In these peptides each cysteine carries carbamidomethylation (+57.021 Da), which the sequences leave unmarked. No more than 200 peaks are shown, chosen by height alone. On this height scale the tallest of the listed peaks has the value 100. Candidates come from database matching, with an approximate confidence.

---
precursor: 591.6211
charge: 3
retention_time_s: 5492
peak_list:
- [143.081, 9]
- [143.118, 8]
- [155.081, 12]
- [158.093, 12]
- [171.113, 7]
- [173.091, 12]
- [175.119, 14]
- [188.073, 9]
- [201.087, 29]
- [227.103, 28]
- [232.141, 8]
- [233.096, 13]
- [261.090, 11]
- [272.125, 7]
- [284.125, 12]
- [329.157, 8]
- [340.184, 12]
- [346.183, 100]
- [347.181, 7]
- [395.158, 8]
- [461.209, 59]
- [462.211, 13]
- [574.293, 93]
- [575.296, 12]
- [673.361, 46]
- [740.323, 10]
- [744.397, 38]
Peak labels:
143.081,int AA
143.118,int AV-CO
155.081,int GP
158.093,y1-NH3
171.113,int AV
173.091,int TA
175.119,y1
201.087,int AE
227.103,int PE
232.141,y2
233.096,a2
261.090,b2
272.125,int AAE
284.125,int EGP
329.157,y3-NH3
340.184,int PEI
346.183,y3
461.209,y4
462.211,y4 isotope
574.293,y5
575.296,y5 isotope
673.361,y6
740.323,b7-H2O
744.397,y7
Interpretation: MEGPEITAAEAVLDNGR
Chance of being right: 99%
Formula: C73H121N21O28S; Calculated mass: 1771.8411 Da; Precursor mass error: +0.2 ppm; Share of listed intensity explained: 96%

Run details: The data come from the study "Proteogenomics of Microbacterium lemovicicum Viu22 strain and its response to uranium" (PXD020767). The sample analysed here came from Microbacterium sp. LEw-1055. Proteins separated by SDS-PAGE, bands sliced and digested with trypsin; peptides analysed by nanoLC-MS/MS on a Q Exactive HF with a 180-min gradient. The sample: strain: Viu22. Proteolysis: trypsin. The mass spectrometer was Q Exactive HF.